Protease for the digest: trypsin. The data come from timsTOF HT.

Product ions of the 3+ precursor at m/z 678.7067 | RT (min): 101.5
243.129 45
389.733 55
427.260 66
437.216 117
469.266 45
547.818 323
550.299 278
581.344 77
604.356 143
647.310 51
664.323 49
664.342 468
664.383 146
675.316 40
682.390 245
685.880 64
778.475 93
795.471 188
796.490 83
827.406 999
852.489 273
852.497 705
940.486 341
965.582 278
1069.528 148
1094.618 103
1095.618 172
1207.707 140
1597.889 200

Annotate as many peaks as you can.
mz,ion
827.406,y6
852.497,b8
664.342,y5
940.486,y7
547.818,b10 2+
965.582,b9
550.299,y4
682.390,b6
1597.889,b14
795.471,b7
1069.528,y8
664.383,b6-H2O
604.356,b11 2+
1207.707,b11
437.216,y3
1094.618,b10
581.344,b5
685.880,b12 2+
389.733,b7-NH3 2+
647.310,y5-NH3

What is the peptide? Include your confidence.
VRPDLTLGLELYNLFDR [confident, 99%]

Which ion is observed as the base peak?
m/z 827.406: y6, the last 6 residues (YNLFDR), charge 1+.

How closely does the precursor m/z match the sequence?
Since the calculated m/z is 678.7055, the error works out to +1.8 ppm.

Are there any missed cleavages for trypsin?
There are none.